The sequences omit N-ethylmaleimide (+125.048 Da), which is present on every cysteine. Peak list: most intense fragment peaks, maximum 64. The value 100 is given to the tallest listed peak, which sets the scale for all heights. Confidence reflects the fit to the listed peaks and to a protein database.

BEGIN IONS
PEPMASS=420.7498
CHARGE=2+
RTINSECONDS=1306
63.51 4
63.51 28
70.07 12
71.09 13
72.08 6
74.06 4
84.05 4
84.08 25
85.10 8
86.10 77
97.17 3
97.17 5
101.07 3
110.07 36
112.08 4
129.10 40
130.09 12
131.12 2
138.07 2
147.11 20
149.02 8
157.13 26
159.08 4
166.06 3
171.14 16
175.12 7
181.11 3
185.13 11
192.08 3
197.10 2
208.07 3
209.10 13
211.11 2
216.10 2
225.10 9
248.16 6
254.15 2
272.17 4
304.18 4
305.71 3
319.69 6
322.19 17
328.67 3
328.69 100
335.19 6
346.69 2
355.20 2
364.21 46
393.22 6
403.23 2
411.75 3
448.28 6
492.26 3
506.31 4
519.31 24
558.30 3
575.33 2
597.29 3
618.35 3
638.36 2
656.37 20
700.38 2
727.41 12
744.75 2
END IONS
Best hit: IAHALSTK (confidence 0.99)
Modified residues: none | Formula: C37H65N11O11 | Precursor error: -1.7 ppm | Matched intensity: 74% | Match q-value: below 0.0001 | Protein match: Disco-interacting protein 2 (DIP2, Q9W0S9) | Location: 491-498 | Neutral mass: 839.485 Da
Peak labels:
| m/z | ion |
|---|---|
| 74.06 | imm T |
| 84.08 | imm K-NH3 |
| 86.10 | imm L/I |
| 110.07 | imm H |
| 129.10 | y1-H2O+ |
| 130.09 | y1-NH3+ |
| 147.11 | y1+ |
| 157.13 | a2+ |
| 181.11 | internal AH-CO |
| 185.13 | b2+ |
| 209.10 | internal AH |
| 248.16 | y2+ |
| 304.18 | b3-H2O+ |
| 319.69 | y6-H2O++ |
| 322.19 | b3+ |
| 328.69 | y6++ |
| 335.19 | y3+ |
| 355.20 | y7-H2O++ |
| 364.21 | y7++ |
| 393.22 | b4+ |
| 411.75 | parent-H2O++ |
| 448.28 | y4+ |
| 506.31 | b5+ |
| 519.31 | y5+ |
| 575.33 | b6-H2O+ |
| 638.36 | y6-H2O+ |
| 656.37 | y6+ |
| 727.41 | y7+ |

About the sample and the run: The sample originates from Drosophila melanogaster. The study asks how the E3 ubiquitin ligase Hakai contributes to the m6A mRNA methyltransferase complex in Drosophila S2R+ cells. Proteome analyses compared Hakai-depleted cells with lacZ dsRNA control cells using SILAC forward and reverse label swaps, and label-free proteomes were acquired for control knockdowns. Sample details: strain: S2R+; material: cells; genotype: control knockdown (lacZ dsRNA). Proteolytic enzyme: trypsin. Instrument = Q Exactive Plus; fragmentation = HCD.